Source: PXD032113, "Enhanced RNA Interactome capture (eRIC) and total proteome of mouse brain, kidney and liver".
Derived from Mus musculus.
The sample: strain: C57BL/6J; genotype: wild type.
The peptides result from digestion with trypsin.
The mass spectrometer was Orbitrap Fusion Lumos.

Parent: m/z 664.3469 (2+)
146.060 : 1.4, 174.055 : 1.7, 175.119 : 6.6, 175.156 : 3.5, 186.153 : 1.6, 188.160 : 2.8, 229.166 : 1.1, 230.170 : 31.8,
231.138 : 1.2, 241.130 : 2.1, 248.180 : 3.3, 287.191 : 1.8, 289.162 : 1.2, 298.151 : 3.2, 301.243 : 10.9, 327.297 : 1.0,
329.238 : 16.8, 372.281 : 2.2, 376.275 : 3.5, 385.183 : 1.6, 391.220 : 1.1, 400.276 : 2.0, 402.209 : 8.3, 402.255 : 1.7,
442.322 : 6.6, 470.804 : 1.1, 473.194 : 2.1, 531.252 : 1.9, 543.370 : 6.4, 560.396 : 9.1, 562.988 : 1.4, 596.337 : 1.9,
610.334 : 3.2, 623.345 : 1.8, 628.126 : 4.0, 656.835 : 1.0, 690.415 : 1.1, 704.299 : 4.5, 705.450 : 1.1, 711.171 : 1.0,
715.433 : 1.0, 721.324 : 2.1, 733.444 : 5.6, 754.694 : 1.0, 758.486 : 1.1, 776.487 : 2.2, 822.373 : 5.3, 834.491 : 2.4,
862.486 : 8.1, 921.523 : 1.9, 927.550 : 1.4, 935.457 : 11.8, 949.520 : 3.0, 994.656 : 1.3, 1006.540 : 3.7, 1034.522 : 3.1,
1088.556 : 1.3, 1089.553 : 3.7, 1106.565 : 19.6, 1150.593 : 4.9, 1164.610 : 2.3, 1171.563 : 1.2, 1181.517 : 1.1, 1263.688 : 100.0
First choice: [TMT6plex]-VLTW[Trp->Kynurenin]ESGM[Oxidation]R (prob. 90%)
Modified residues: a TMT 6/10/11-plex tag on the N-terminus, oxidation to kynurenine on W4 and oxidation on M8 | Chemical formula: C54[13C]4H95N14[15N]O18S | Precursor error: -0.9 ppm | Backbone bonds with an ion: 8 of 8 | From protein: Collagen alpha-1(XII) chain (Col12a1, Q60847) | Species: Mus musculus | Neutral mass: 1326.679 Da
Identified fragments:
  175.119 y1
  329.238 b1
  442.322 b2
  543.370 b3
  733.444 b4
  862.486 b5
  949.520 b6
  1006.540 b7
  402.209 y4-CH4SO
  531.252 y5-CH4SO
  721.324 y6-CH4SO
  822.373 y7-CH4SO
  935.457 y8-CH4SO
  715.433 b4-H2O
  301.243 a1
  705.450 a4
  834.491 a5
  921.523 a6
  230.170 whole tag